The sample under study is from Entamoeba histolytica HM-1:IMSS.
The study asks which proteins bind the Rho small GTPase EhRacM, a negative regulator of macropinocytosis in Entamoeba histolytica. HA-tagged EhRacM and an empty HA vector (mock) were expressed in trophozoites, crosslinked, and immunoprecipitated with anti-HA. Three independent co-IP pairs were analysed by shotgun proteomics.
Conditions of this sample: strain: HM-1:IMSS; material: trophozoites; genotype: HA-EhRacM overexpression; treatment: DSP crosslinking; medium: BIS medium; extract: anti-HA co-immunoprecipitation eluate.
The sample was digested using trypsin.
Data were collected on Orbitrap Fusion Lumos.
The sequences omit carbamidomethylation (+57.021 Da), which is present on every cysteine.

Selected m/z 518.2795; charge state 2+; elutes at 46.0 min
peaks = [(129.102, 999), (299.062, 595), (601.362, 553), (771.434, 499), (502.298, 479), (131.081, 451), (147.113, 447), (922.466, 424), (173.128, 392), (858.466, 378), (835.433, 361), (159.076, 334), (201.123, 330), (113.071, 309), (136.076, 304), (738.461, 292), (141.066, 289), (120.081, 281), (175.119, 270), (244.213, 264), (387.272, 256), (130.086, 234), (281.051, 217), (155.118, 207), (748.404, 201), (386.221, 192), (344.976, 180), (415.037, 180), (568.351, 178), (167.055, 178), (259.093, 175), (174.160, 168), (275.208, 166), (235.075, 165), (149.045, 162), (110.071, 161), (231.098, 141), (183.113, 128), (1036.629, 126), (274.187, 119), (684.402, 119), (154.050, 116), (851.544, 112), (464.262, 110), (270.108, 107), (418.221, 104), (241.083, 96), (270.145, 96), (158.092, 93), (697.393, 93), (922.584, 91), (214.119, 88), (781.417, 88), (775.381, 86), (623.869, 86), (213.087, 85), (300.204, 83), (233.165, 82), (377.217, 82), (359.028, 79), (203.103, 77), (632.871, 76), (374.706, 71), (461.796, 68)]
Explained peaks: y1 = 175.119, y2 = 274.187, y3 = 387.272, y4 = 502.298, y5 = 601.362, y6 = 748.404, y6(2+) = 374.706, y7 = 835.433, y7(2+) = 418.221, y8 = 922.466, b2 = 201.123, y1-17 = 158.092, y6-64 = 684.402, y7-64 = 771.434, y7-64(2+) = 386.221, y8-64 = 858.466, b2-18 = 183.113, b3-18 = 270.145, a2 = 173.128
Proposed peptide: LSSM[Oxidation]VDLVR, 99%
Modified residues: oxidation on M4 | Formula: C43H78N12O15S | Monoisotopic mass: 1034.5430 Da | Mass error: +1.4 ppm | Intensity explained: 36% | Taxon: Entamoeba histolytica | Measured neutral mass: 1034.544 Da
Probably mixed in: GTEEVNALHNVLKK/3 at m/z 517.95, with y1 = 147.113, b2 = 159.076, y2 = 275.208, y6 = 738.461, y7 = 851.544, y8 = 922.584, y9 = 1036.629